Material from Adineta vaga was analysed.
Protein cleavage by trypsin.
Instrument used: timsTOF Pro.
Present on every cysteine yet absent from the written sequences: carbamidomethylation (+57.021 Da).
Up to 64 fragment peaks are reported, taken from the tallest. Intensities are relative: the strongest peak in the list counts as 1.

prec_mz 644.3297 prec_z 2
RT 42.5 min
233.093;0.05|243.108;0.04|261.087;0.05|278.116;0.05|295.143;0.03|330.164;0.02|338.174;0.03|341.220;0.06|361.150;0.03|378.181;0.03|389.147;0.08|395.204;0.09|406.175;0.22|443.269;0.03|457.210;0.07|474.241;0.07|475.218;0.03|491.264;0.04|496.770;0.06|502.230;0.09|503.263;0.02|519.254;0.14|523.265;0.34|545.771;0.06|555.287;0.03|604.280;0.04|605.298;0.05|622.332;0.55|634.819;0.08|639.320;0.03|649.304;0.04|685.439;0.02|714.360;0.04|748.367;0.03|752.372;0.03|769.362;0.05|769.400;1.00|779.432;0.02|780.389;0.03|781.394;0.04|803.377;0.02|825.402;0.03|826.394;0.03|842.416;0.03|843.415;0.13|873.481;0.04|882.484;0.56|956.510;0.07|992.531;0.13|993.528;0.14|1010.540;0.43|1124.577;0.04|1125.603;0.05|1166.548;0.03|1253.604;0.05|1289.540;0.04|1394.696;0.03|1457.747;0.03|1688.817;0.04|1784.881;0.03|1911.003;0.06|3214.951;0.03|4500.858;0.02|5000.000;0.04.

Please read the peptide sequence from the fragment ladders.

The precursor, m/z 644.3297 with charge state 2+, has neutral mass 1286.645 Da.

y series, C-terminal end first, starting from the mass of water plus a proton (19.018):
y? 395.204: +376.186 = a gap (residues unknown)
y? 523.265: +128.061 = Q
y? 622.332: +99.067 = V
y? 769.400: +147.068 = F
y? 882.484: +113.084 = L/I
y? 1010.540: +128.056 = Q
y? 1124.577: +114.037 = N
From the final y ion to the full peptide (MH+): 163.08 = Y

b ions read from the N-terminal end; the starting point is a proton (1.007):
b2 278.116: +277.109 = a gap, perhaps N + Y
b3 406.175: +128.059 = Q
b4 519.254: +113.079 = L/I

Sequence with mass gaps: YNQLFVQ<376.186>. Any L could be I.

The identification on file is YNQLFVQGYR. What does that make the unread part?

- GYR: calculated 376.186, observed 376.186
Peptide mass: 1286.641 Da (calculated).

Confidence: very high
Identified fragments: 243.108: int. NQ; 261.087: b2-NH3+; 278.116: b2+; 378.181: a3+; 389.147: b3-NH3+; 395.204: y3+; 406.175: b3+; 491.264: a4+; 502.230: b4-NH3+; 503.263: int. NQLF; 519.254: b4+; 523.265: y4+; 605.298: y5-NH3+; 622.332: y5+; 649.304: b5-NH3+; 748.367: b6-NH3+; 752.372: y6-NH3+; 769.400: y6+; 882.484: y7+; 993.528: y8-NH3+; 1010.540: y8+; 1124.577: y9+
Likely co-fragmented peptide: TDLIQQMNPPK, charge 2, m/z 642.84; its peaks: 330.164: b3+; 341.220: y3+; 714.360: y6+; 842.416: y7+